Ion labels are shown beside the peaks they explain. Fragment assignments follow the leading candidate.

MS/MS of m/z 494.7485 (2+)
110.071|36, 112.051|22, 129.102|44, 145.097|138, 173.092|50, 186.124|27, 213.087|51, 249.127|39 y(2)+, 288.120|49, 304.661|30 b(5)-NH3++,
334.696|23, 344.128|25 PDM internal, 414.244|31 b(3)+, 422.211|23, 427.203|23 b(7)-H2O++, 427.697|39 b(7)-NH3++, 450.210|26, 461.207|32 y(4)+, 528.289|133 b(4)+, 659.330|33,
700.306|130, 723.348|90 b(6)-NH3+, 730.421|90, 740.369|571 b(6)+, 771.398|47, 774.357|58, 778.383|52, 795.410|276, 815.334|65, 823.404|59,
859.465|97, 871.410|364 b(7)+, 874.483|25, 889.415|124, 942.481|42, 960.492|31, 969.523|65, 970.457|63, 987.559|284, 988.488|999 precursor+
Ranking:
- REKNPDMV (fairly high)
Mods: none; Molecular formula: C40H69N13O14S; Theoretical neutral mass: 987.4808 Da; Intensity explained: 54%; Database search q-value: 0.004; From protein: Eukaryotic translation initiation factor 2 subunit 2 (EIF2S2, P20042); Position in protein: 188-195; Taxon: Homo sapiens

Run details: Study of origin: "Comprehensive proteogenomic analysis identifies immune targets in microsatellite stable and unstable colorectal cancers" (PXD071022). The sample was prepared from Homo sapiens. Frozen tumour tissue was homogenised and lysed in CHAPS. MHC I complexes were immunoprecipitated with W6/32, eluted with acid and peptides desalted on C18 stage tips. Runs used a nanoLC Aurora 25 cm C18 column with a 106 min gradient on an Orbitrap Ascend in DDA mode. Sample details: material: primary tumor tissue (large intestine); clinical group: colorectal adenocarcinoma; extract: HLA class I peptides (W6/32 immunoprecipitation). Protease digestion: not performed. Acquisition instrument: Orbitrap Ascend.